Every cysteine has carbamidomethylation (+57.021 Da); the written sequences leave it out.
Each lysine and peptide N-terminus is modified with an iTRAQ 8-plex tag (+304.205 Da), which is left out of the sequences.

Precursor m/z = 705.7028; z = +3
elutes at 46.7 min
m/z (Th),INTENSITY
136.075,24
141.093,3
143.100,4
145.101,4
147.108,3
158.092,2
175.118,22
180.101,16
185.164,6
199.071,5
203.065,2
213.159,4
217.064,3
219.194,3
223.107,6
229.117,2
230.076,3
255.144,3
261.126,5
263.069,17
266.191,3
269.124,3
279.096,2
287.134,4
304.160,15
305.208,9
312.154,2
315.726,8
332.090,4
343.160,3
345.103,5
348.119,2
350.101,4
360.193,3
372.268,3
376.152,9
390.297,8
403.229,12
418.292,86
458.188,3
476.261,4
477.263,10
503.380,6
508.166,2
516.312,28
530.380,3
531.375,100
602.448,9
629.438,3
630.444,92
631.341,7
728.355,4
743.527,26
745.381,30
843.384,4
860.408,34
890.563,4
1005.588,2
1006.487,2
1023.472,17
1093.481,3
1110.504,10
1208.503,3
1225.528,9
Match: IIVIM(+15.99)DSYDNDLVER, almost certain
Mods: oxidation on M5
Formula: C85[13C]7H151N22[15N]O31S
Error: -0.3 ppm
Explained intensity: 87%
Cleavages seen: 14 of 14
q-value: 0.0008
Protein: Long-chain-fatty-acid--CoA ligase 1 (Acsl1, P18163)
Residues the ladder does not order: none
Marked peaks: 531.375 [b(2)] | 630.444 [b(3)] | 418.292 [b(1)] | 860.408 [y(7)] | 745.381 [y(6)] | 516.312 [y(4)] | 743.527 [b(4)] | 136.075 [imm. Y] | 175.118 [y(1)] | 263.069 [int M(+15.99)D] | 1023.472 [y(8)] | 304.160 [y(2)] | 403.229 [y(3)] | 1110.504 [y(9)] | 1225.528 [y(10)] | 305.208 [cleaved tag] | 376.152 [int IM(+15.99)D] | 602.448 [a(3)] | 390.297 [a(1)] | 631.341 [y(5)] | 503.380 [a(2)] | 185.164 [int IV-CO] | 261.126 [int IM(+15.99)] | 345.103 [int DND] | 843.384 [y(7)-NH3] | 332.090 [int M(+15.99)DS-H2O] | 350.101 [int M(+15.99)DS] | 213.159 [int IV] | 728.355 [y(6)-NH3] | 890.563 [b(5)] | 287.134 [y(2)-NH3] | 230.076 [int DN] | 1093.481 [y(9)-NH3] | 360.193 [int VIM(+15.99)] | 343.160 [int NDL] | 458.188 [int DNDL] | 1208.503 [y(10)-NH3] | 1005.588 [b(6)] | 203.065 [int DS] | 229.117 [int DL] | 158.092 [y(1)-NH3] | 279.096 [int YD] | 508.166 [int YDND]

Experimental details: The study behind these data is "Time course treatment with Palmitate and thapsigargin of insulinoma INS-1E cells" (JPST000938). The sample is from Rattus rattus. Sample conditions: material: INS-1E insulinoma cells; strain: INS-1E. The peptides come from proteins digested with trypsin. MS2 spectra: HCD, acquired on LTQ Orbitrap Velos.